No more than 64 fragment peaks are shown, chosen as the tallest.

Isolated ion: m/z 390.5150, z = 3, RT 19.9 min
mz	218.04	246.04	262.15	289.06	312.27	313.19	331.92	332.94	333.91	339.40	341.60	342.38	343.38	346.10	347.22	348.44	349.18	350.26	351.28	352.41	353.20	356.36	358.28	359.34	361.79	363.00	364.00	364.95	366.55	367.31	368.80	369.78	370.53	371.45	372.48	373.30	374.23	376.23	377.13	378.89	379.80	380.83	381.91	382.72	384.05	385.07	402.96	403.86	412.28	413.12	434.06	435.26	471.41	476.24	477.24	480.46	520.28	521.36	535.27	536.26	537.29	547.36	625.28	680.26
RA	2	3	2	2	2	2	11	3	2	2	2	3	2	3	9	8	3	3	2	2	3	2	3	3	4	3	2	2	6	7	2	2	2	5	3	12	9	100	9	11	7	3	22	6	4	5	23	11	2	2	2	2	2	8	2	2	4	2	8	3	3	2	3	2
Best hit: NNM(ox)MKTSEAK
Chance of being right: 70%
Lower-ranked matches: NNMM(ox)KTSEAK (prob. 25%)
Same sequence; the site is what is uncertain.
From protein: DNA topoisomerase 2-beta (TOP2B, Q02880)
Organism: Homo sapiens
Observed mass: 1168.523 Da
Peak assignments (first sequence): [(347.22, "y3"), (535.27, "y5"), (376.23, "b3"), (377.13, "b3+i"), (536.26, "y5+i")]

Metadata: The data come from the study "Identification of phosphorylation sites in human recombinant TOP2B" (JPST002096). The biological source of the sample is Homo sapiens. The proteins underwent trypsin digestion. MS/MS fragmentation: CID. Fragment tolerance: 0.5 m/z.